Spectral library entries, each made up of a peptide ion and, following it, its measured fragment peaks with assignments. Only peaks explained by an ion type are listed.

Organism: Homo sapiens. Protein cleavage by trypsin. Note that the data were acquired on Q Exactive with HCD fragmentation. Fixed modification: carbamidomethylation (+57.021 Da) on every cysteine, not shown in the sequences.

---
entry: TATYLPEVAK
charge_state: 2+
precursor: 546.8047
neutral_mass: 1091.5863
masses: [86.097, 145.097, 136.076, 543.315, 200.140, 129.103, 147.113, 173.092, 84.082, 326.172, 84.045, 130.087, 218.151, 656.398, 397.207, 102.056, 201.124, 317.219, 256.130]
heights: [100, 37, 27, 24, 22, 21, 20, 20, 16, 15, 13, 12, 12, 12, 9, 8, 8, 7, 5]
ion: ["imm. L/I", "a(2)", "imm. Y", "y(5)", "y(2)-H2O", "y(1)-H2O", "y(1)", "b(2)", "imm. K-NH3", "internal PEV", "imm. E-H2O", "y(1)-NH3", "y(2)", "y(6)", "internal PEVA", "imm. E", "y(2)-NH3", "y(3)", "b(3)-H2O"]
Confidence: 0.99

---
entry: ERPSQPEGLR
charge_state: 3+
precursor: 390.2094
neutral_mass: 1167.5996
masses: [84.045, 571.321, 345.225, 175.119, 474.268, 452.226, 268.141, 86.097, 269.124, 456.258, 469.252, 101.072, 570.301, 286.153, 470.238, 598.296, 158.093, 199.108, 227.102, 284.125, 112.088, 442.242, 365.193, 143.118, 328.199, 554.297, 102.056, 209.092, 171.113, 580.287, 271.177]
heights: [100, 62, 57, 38, 37, 30, 29, 25, 24, 24, 24, 24, 19, 19, 16, 16, 14, 12, 11, 10, 8, 7, 7, 7, 7, 6, 6, 5, 4, 4, 4]
ion: ["imm. E-H2O", "y(5)", "y(3)", "y(1)", "y(4)", "b(4)-H2O", "b(2)-H2O", "imm. L/I", "b(2)-NH3", "y(4)-H2O", "internal RPSQ", "imm. Q", "a(5)", "b(2)", "b(4)", "b(5)", "y(1)-NH3", "internal PE-CO", "internal PE", "internal PEG", "imm. R-NH3", "a(4)", "b(3)-H2O", "internal GL-CO", "y(3)-NH3", "y(5)-NH3", "a(1)", "internal PE-H2O", "internal GL", "b(5)-H2O", "y(2)-NH3"]
Confidence: 0.99

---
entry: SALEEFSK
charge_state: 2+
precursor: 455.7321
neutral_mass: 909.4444
masses: [86.097, 131.082, 120.081, 129.103, 84.082, 159.077, 234.146, 147.113, 243.134, 130.087, 84.045, 215.140, 381.214, 639.302, 259.093, 372.177, 216.134, 510.254, 102.056, 621.284, 492.246, 101.108, 519.245, 235.107]
heights: [100, 79, 59, 38, 34, 23, 22, 20, 17, 15, 14, 12, 12, 10, 10, 9, 9, 7, 6, 5, 4, 3, 3, 3]
ion: ["imm. L/I", "a(2)", "imm. F", "y(1)-H2O", "imm. K-NH3", "b(2)", "y(2)", "y(1)", "internal LE", "y(1)-NH3", "imm. E-H2O", "internal LE-CO", "y(3)", "y(5)", "internal EE", "internal LEE", "y(2)-H2O", "y(4)", "imm. E", "y(5)-H2O", "y(4)-H2O", "imm. K", "internal LEEF", "internal FS"]
Confidence: 0.99